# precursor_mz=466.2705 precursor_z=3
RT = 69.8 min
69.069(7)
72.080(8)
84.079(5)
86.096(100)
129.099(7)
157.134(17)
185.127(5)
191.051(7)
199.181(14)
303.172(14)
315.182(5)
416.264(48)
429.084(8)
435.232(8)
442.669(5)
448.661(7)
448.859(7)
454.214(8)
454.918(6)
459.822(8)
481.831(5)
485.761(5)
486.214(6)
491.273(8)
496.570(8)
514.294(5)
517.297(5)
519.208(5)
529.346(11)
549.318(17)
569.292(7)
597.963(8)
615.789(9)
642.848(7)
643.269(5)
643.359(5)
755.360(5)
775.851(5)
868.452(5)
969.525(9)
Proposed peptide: IWKPDDLILQR (0.99)
PTMs: none | Cleavages seen: 6 of 10 | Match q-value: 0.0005 | Source protein: WD repeat-containing protein 61 (L484_027335, W9QJV4) | Location: 44-54 | Precursor neutral mass: 1395.790 Da | Stretches of unproven order: I1-W2, P4-D6, Q10-R11
Annotation: imm(K-NH3) = 84.079 | imm(L/I) = 86.096 | y2 = 303.172 | WK internal = 315.182 | y3 = 416.264 | b8(2+) = 491.273 | y4 = 529.346 | y9(2+) = 549.318 | b6 = 755.360 | b7 = 868.452 | y8 = 969.525

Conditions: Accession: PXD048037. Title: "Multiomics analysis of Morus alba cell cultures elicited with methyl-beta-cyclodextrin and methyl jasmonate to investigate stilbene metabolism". The sample comes from Morus alba. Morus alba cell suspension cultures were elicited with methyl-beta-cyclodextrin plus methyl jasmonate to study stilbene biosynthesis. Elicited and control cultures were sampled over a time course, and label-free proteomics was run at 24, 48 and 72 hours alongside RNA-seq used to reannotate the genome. Sample conditions: material: suspension culture cells; extract: total protein, phenol extraction, tryptic digest. Protein cleavage by trypsin. Instrument = 6550 iFunnel Q-TOF LC/MS; fragmentation = CID.